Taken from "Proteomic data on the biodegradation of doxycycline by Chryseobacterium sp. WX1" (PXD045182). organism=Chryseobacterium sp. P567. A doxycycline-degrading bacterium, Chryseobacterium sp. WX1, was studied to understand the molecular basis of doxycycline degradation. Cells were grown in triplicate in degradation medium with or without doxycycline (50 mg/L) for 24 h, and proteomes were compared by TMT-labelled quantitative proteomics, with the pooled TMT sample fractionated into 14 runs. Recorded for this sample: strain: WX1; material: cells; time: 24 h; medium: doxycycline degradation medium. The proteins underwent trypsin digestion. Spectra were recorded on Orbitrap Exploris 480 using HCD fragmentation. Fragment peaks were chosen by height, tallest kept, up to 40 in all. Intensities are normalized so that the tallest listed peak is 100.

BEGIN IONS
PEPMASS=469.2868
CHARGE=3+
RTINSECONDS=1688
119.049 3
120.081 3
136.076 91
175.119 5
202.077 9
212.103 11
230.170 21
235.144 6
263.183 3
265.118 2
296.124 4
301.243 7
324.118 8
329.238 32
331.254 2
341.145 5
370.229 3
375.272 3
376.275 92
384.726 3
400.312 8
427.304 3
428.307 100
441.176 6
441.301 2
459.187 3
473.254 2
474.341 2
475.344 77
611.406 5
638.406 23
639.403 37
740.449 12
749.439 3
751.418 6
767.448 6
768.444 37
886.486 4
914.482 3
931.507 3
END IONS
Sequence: (tmt)-VVPNEYVK(tmt)
Est. probability: 99%
PTMs: a TMT 6/10/11-plex tag on the N-terminus and a TMT 6/10/11-plex tag on K8; Matched intensity: 88%; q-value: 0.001; From protein: Uncharacterized protein (EU348_13485, A0A411DPA4); Location: 122-129; Residues whose order the peaks leave open: P3-N4
Assignments: imm(Y) 136.076, internal PN 212.103, whole tag 230.170, a1 301.243, b1 329.238, internal PNE 341.145, y1 376.275, a2 400.312, b2 428.307, y2 475.344, a4 611.406, y3 638.406, b4 639.403, a5 740.449, y4-18 749.439, b5-17 751.418, y4 767.448, b5 768.444, b6-17 914.482, b6 931.507